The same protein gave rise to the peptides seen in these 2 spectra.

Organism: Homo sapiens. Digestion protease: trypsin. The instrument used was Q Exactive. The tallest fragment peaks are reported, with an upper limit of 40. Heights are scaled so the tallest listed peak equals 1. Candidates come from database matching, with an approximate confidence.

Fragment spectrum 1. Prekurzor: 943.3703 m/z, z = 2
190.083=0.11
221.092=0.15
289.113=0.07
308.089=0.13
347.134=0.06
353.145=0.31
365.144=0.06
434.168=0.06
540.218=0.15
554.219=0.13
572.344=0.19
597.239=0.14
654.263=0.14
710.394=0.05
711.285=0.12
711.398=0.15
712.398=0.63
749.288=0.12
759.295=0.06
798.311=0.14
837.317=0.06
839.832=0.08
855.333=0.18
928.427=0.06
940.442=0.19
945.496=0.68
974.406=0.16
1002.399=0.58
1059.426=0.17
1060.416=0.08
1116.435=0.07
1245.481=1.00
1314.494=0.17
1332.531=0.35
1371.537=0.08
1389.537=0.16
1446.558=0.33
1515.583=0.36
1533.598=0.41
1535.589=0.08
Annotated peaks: [(190.083, "y3 +GGG"), (353.145, "y4 +Y"), (554.219, "y7 +GGS"), (540.218, "b7"), (597.239, "b8 +G"), (654.263, "b9 +G"), (711.285, "b10 +G"), (798.311, "b11 +S"), (855.333, "b12 +G"), (1002.399, "b13 +F"), (1059.426, "b14 +G"), (1116.435, "b15 +G"), (1245.481, "b16 +E"), (1332.531, "b17 +S"), (1389.537, "b18 +G"), (1446.558, "b19 +G"), (1533.598, "b20 +S"), (837.317, "b12-H2O"), (1314.494, "b17-H2O"), (1371.537, "b18-H2O"), (1515.583, "b20-H2O"), (839.832, "b21-H2O^2"), (974.406, "a13"), (221.092, "int YG"), (289.113, "int SGGS"), (365.144, "int GGSY")]
Peptide: GGSGGSHGGGSGFGGESGGSYGGG
Reliability: 99%
Alternative assignments: n/a

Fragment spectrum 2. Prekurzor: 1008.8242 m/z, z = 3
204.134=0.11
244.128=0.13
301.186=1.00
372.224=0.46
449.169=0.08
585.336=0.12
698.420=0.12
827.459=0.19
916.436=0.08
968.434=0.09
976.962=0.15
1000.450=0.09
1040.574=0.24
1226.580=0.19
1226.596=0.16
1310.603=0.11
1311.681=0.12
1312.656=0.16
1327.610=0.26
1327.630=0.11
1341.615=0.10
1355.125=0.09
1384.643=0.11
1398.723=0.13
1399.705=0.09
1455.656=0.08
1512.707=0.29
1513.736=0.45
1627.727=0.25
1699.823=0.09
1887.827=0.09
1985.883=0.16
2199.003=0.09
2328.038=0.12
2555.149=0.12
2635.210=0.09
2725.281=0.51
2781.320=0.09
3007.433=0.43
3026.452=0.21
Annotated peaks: [(204.134, "y2 +GK"), (301.186, "y3 +P"), (372.224, "y4 +A"), (585.336, "y6 +NV"), (698.420, "y7 +I"), (827.459, "y8 +E"), (1040.574, "y10 +NV"), (1311.681, "y13 +GDV"), (1398.723, "y14 +S"), (2781.320, "y26"), (244.128, "b2 +KN(+0.98)"), (1226.580, "b10"), (1327.630, "b11 +T"), (1384.643, "b12 +G"), (1512.707, "b13 +Q"), (1310.603, "b11-NH3"), (2635.210, "b24-H2O")]
Peptide: KN(+0.98)HKEEMSQLTGQNSGDVNVEINVAPGK
Reliability: 85%
Alternative assignments: KNHKEEMSQ(+0.98)LTGQNSGDVNVEINVAPGK, 10%
These differ only in where the modification sits.

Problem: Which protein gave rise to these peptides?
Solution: Keratin, type I cytoskeletal 9 (KRT9, P35527).

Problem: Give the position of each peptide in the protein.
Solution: KNHKEEMSQLTGQNSGDVNVEINVAPGK (290-317), GGSGGSHGGGSGFGGESGGSYGGG (580-603).

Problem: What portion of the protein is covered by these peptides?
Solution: Residue count: 52 covered of 623 total (8%).